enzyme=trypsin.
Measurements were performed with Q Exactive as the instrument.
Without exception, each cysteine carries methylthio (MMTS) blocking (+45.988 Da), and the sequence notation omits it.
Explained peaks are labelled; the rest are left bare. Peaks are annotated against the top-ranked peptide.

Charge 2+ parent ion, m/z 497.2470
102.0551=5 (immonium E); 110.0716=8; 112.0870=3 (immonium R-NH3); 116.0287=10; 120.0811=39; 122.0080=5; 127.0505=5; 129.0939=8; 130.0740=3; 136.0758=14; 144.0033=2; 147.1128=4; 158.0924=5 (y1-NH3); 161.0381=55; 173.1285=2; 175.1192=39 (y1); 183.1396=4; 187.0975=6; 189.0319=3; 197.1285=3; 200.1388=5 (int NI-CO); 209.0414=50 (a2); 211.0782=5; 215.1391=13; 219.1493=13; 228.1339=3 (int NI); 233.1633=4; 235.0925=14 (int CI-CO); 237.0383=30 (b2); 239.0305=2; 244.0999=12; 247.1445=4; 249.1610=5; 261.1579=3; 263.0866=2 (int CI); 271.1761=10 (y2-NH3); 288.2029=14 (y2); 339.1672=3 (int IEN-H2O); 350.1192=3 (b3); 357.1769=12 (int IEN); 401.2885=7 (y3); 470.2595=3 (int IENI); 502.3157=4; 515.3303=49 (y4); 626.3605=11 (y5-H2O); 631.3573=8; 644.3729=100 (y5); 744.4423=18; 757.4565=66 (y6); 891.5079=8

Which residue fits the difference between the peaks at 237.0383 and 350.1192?
Difference 113.0809, in line with leucine or isoleucine (L/I) (residue mass 113.0841).

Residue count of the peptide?
8 residues.

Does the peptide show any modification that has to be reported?
No, none to report.

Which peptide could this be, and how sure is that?
#1 SCIENILR - 99%

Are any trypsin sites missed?
None were missed.

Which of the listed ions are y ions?
y1, y2, y3, y4, y5 and y6.

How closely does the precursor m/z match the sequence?
The theoretical m/z is 497.2464, which gives an error of +1.1 ppm.

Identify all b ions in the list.
b2 and b3.